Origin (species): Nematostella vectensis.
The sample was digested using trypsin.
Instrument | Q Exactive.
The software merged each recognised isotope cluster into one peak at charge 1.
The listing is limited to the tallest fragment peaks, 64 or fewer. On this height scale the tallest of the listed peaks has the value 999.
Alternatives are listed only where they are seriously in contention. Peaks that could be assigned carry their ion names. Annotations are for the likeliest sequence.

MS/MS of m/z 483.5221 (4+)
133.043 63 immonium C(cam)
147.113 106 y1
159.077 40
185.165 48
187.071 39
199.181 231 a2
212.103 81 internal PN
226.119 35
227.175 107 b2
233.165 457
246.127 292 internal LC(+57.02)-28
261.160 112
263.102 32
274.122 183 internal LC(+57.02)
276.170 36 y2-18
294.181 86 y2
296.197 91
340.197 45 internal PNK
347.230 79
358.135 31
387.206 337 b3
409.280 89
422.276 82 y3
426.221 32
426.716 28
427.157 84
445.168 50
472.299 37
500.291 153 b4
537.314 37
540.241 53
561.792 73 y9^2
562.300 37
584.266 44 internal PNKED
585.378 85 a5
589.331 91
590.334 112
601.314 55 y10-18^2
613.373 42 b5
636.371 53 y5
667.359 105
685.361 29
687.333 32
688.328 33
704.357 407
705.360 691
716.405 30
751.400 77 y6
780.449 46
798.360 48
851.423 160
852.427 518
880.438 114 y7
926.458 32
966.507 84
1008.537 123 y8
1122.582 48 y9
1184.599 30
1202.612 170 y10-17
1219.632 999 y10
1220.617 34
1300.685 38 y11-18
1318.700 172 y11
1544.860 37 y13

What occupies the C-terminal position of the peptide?
Lysine [K].

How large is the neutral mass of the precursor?
Computed: 1930.059 Da. Method: (m/z − 1.00728) × 4.

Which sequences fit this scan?
LLC(+57.02)IIVPNKEDVDKFK, 0.99

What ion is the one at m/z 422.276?
What appears at m/z 422.276 is y3, namely the last 3 residues (KFK), charge 1+.

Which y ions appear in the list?
y1, y2, y3, y5, y6, y7, y8, y9, y10, y11 and y13.